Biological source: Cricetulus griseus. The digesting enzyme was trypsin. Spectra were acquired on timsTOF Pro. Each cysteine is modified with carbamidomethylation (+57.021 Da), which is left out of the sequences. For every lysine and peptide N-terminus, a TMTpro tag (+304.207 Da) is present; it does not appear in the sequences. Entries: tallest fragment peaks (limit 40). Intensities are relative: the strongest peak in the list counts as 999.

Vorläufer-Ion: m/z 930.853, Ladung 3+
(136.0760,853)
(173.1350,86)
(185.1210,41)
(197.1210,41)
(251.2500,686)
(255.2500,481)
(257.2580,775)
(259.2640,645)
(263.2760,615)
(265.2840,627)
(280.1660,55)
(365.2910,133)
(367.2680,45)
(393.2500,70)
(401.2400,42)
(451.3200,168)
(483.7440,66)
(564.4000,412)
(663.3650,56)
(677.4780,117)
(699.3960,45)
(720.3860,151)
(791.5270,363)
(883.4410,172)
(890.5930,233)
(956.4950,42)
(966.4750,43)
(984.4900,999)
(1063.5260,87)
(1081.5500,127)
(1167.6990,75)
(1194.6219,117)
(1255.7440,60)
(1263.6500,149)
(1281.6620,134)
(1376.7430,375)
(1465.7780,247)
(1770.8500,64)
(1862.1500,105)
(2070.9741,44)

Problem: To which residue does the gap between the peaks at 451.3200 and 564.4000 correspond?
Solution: gap=113.0800; residue=leucine or isoleucine (L/I); residue mass=113.0841

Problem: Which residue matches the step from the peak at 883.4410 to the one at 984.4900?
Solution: It works out to 101.0490, which fits threonine (T) (residue mass 101.0477).

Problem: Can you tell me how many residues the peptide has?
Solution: Residue count: 21.

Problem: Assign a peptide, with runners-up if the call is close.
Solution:
  NVSDYTPLSLAASGGYVNIIK [0.99]

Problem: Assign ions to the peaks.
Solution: Y immonium = 136.08 | y1 = 451.32 | y2 = 564.40 | y3 = 677.48 | b4 = 720.39 | y4 = 791.53 | b5 = 883.44 | y5 = 890.59 | a6 = 956.50 | b6-H2O = 966.48 | b6 = 984.49 | b7-H2O = 1063.53 | b7 = 1081.55 | y8 = 1167.70 | b8 = 1194.62 | b9-H2O = 1263.65 | b9 = 1281.66 | b10-H2O = 1376.74 | b11 = 1465.78